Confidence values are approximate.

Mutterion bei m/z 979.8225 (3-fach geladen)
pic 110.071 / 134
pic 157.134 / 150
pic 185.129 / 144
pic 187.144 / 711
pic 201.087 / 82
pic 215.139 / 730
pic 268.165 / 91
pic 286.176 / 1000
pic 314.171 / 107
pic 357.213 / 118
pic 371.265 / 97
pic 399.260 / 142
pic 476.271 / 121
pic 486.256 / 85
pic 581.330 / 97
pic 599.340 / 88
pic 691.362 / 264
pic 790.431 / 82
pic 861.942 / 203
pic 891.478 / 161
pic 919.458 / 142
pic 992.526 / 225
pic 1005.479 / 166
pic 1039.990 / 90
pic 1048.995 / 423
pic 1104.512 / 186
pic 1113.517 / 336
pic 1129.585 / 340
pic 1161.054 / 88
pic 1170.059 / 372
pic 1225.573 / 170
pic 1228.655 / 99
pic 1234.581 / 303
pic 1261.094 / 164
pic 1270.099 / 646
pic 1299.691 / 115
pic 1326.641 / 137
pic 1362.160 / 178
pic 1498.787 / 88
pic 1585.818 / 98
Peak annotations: y4 at 476.271 | y6 at 691.362 | y7 at 790.431 | y8 at 891.478 | y9 at 992.526 | y10 at 1129.585 | y11 at 1228.655 | y12 at 1299.691 | y14 at 1498.787 | y15 at 1585.818 | y16^2+ at 861.942 | y17^2+ at 919.458 | y19^2+ at 1005.479 | y20^2+ at 1048.995 | y21^2+ at 1113.517 | y22^2+ at 1170.059 | y23^2+ at 1234.581 | y24^2+ at 1270.099 | y25^2+ at 1326.641 | y26^2+ at 1362.160 | b2 at 215.139 | b3 at 286.176 | b4 at 399.260 | b6 at 599.340 | y20-H2O^2+ at 1039.990 | y21-H2O^2+ at 1104.512 | y22-H2O^2+ at 1161.054 | y23-H2O^2+ at 1225.573 | y24-H2O^2+ at 1261.094 | b3-H2O at 268.165 | b6-H2O at 581.330 | a2 at 187.144 | a4 at 371.265 | internal LA-CO at 157.134 | internal LA at 185.129 | internal AE at 201.087 | internal IAE at 314.171 | Imm-H at 110.071
Peptide call: TLAIAELESGDDHSAQAVHTTVSQSLEK, probability 0.99
Modified residues: none
Calculated mass: 2936.4363 Da
Precursor mass error: +3.2 ppm
Bond coverage: 20 of 27
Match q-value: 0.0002
Precursor neutral mass: 2936.446 Da
Termini: one end was not made by the enzyme

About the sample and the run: Proteins were cut into peptides with trypsin. MS2 fragmentation method: HCD.